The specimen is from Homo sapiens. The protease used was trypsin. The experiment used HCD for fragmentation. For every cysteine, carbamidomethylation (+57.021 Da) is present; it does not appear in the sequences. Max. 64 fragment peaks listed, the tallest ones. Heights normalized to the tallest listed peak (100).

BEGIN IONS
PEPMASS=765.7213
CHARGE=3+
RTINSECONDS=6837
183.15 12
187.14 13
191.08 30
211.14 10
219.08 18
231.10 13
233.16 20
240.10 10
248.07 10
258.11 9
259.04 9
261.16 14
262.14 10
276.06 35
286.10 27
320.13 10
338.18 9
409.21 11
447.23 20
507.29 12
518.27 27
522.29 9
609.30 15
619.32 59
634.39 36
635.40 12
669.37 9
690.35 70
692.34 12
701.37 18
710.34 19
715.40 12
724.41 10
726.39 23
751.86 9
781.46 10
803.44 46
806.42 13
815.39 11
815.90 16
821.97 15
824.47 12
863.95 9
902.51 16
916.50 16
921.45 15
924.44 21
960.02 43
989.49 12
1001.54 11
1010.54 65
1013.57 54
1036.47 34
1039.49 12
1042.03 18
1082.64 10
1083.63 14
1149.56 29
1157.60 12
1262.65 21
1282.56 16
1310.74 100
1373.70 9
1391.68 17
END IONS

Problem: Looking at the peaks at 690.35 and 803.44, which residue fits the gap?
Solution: The separation is 113.09, consistent with leucine or isoleucine (L/I) at residue mass 113.08.

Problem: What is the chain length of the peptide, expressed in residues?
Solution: 22 residues.

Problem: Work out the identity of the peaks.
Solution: y4 at 447.23 | y5 at 518.27 | y6 at 619.32 | y7 at 690.35 | y8 at 803.44 | y10 at 1013.57 | y10^2+ at 507.29 | y13 at 1310.74 | y14^2+ at 724.41 | y16^2+ at 824.47 | y18^2+ at 902.51 | y19^2+ at 960.02 | y20^2+ at 1010.54 | b2 at 276.06 | b12 at 1282.56 | y14-H2O^2+ at 715.40 | y20-H2O^2+ at 1001.54 | a2 at 248.07 | internal LP-CO at 183.15 | internal LP at 211.14 | internal SLH at 338.18

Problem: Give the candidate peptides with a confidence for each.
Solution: DCTN[Deamidated]GVSLHPSLPLLATASGQR, secure, 99%

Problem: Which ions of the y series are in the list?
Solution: y4, y5, y6, y7, y8, y10, y13, y14, y16, y18, y19 and y20.

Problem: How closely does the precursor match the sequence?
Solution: From the calculated m/z, 765.7181, an error of +4.2 ppm follows.

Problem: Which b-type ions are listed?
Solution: b2 and b12.

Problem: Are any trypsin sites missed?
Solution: None were missed.